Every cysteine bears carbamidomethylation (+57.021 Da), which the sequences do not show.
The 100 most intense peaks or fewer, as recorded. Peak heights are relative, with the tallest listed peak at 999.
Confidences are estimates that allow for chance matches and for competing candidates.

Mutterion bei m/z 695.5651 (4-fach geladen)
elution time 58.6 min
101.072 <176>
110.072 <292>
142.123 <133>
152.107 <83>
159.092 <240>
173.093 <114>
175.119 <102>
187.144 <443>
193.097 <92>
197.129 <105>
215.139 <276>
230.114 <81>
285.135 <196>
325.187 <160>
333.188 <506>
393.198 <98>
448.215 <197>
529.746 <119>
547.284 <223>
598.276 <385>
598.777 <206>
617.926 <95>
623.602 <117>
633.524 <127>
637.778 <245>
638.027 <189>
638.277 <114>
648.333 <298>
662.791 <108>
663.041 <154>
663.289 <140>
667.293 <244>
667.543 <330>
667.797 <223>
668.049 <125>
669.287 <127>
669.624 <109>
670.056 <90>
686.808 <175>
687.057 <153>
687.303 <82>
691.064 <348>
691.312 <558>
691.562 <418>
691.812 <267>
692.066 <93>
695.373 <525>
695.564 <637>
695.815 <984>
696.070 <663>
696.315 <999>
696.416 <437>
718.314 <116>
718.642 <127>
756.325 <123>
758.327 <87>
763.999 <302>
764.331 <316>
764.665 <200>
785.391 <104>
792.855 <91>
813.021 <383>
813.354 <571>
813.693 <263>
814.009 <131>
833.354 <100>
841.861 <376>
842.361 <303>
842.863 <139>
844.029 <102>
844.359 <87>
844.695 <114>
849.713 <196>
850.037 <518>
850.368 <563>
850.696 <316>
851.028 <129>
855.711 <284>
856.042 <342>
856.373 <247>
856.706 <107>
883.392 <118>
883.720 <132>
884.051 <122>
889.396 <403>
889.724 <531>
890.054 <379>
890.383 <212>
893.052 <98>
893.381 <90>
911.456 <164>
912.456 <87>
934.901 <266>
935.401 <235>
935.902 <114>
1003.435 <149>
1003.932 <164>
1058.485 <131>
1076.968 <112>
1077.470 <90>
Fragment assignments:
175.119  y1 +R
333.188  y3 +GT
448.215  y4 +D
547.284  y5 +V
648.333  y6 +T
785.391  y7 +H
393.198  y7^2
1058.485  y10 +GSE
529.746  y10^2
598.276  y11^2 +H
756.325  y14^2 +SND
841.861  y16^2 +GN
934.901  y17^2 +W
623.602  y17^3
1003.435  y18^2 +H
669.287  y18^3
1076.968  y19^2 +F
718.314  y19^3
763.999  y20^3 +H
813.021  y21^3 +F
855.711  y22^3 +Q
889.396  y23^3 +T
667.293  y23^4
215.139  b2 +LT
911.456  b7
792.855  b13^2
833.354  y16-NH3^2
197.129  b2-H2O
325.187  b3-H2O
187.144  a2
691.064  precursor-H2O^4
691.312  precursor-NH3^4
695.564  precursor^4
230.114  int TQ
285.135  int FH
101.072  Q immonium
110.072  H immonium
159.092  W immonium
598.777  y11^2 isotope
667.543  y23^4 isotope
667.797  y23^4 2nd isotope
668.049  y23^4 3rd isotope
669.624  y18^3 isotope
691.562  precursor-NH3^4 isotope
691.812  precursor-NH3^4 2nd isotope
692.066  precursor-NH3^4 3rd isotope
695.815  precursor^4 isotope
696.070  precursor^4 2nd isotope
696.315  precursor^4 3rd isotope
718.642  y19^3 isotope
764.331  y20^3 isotope
764.665  y20^3 2nd isotope
813.354  y21^3 isotope
813.693  y21^3 2nd isotope
842.361  y16^2 isotope
842.863  y16^2 2nd isotope
856.042  y22^3 isotope
856.373  y22^3 2nd isotope
856.706  y22^3 3rd isotope
889.724  y23^3 isotope
890.054  y23^3 2nd isotope
890.383  y23^3 3rd isotope
912.456  b7 isotope
935.401  y17^2 isotope
935.902  y17^2 2nd isotope
1003.932  y18^2 isotope
1077.470  y19^2 isotope
Putative peptide: LTQFHFHWGNSNDHGSEHTVDGTR
Reliability: 99%
Modifications: none
Formula: C120H167N39O39
Precursor error: +1.1 ppm
Explained intensity: 75%

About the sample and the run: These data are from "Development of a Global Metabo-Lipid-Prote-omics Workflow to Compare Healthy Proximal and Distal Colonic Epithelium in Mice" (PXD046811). The biological material was derived from Mus musculus. Conditions of this sample: genotype: wild type; health: healthy. The sample was digested using trypsin. Run on Q Exactive HF-X, fragmented with HCD.